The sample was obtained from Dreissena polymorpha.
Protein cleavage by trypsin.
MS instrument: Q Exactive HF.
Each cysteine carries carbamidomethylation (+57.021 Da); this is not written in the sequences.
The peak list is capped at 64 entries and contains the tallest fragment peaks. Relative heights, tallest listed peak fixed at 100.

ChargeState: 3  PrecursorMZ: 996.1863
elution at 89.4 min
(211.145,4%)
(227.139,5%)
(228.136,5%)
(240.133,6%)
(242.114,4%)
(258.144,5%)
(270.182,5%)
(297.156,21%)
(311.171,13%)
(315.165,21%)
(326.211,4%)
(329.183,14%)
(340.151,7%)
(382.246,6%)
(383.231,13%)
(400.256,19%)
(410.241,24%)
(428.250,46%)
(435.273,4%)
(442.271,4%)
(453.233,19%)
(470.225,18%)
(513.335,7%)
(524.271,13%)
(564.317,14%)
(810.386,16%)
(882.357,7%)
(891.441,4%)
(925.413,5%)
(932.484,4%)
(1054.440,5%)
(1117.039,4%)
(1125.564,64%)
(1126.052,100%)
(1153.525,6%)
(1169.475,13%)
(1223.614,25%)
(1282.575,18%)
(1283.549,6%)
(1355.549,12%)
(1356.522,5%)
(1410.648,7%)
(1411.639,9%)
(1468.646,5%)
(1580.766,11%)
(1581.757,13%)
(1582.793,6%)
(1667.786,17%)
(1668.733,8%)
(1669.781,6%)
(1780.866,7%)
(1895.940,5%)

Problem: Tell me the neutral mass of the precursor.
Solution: 2985.537 Da, i.e. (m/z − 1.00728) × 3.

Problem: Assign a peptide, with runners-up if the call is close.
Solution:
* SAVGLIPVPGSIDLSGLKEEVDMDELFR | near certain, 99%

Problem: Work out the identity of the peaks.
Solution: int IP = 211.145, int AVG = 228.136, b3-H2O+ = 240.133, int PGS = 242.114, b3+ = 258.144, int VGL = 270.182, b4-H2O+ = 297.156, b4+ = 315.165, a5+ = 400.256, b5-H2O+ = 410.241, b5+ = 428.250, y3+ = 435.273, int PGSID = 470.225, y4+ = 564.317, y6+ = 810.386, y7+ = 925.413, y20-NH3++ = 1117.039, y20++ = 1125.564, y9+ = 1153.525, y22++ = 1223.614, y10+ = 1282.575, y11+ = 1410.648, y13+ = 1580.766, y13+ isotope = 1581.757, y14+ = 1667.786, y15+ = 1780.866, y16+ = 1895.940

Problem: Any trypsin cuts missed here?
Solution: The peptide has 1, after K18.